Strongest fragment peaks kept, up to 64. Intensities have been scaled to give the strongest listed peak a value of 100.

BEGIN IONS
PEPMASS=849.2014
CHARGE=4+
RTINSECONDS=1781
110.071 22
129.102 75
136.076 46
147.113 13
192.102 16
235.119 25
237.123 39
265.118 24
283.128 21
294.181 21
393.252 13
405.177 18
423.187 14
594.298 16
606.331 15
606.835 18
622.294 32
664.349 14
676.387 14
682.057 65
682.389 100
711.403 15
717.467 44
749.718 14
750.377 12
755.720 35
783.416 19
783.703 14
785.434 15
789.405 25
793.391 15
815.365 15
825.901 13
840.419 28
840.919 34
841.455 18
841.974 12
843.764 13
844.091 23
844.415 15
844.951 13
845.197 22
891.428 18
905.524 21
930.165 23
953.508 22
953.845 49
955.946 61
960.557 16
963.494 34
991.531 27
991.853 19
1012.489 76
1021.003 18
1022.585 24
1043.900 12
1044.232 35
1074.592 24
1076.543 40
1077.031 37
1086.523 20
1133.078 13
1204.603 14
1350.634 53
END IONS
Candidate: YTGTIASGHYAIDPHKIFPIHNGADPVKVFK 90%
Modified residues: none; Formula: C159H237N41O42; Cleavages seen: 13 of 30; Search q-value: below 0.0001; Species: Akkermansia muciniphila; Neutral mass: 3392.776 Da; Stretches of unproven order: Y1-T2, G3-T4, A6-D13, P14-H15, K16-F18, P19-I20, G23-D25, P26-K28
Fragment annotation:
y18^3+i: 682.389
y1-18: 129.102
y18^3: 682.057
b13: 1350.634
y26^3+i: 953.845
immonium Y: 136.076
y6: 717.467
a2: 237.123
y29^3+i: 1044.232
b2: 265.118
y18^2: 1022.585
y10: 1074.592
immonium H: 110.071
precursor-17^4+i: 845.197
y26^3: 953.508
y2: 294.181
y16^2: 905.524
b4-18: 405.177
y11^2+i: 606.835
y9: 960.557
y11^2: 606.331
y13^2: 711.403
b4: 423.187
y1: 147.113
precursor-17^4: 844.951
y3: 393.252
y29^3: 1043.900

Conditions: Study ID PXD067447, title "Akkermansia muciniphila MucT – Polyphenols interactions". The sample comes from Akkermansia muciniphila ATCC BAA-835. Recorded for this sample: strain: MucT (ATCC BAA-835); material: cells; medium: basal medium; treatment: vehicle control; time: 21 h. The sample was digested using trypsin. Data were collected with HCD fragmentation on Orbitrap Exploris 480.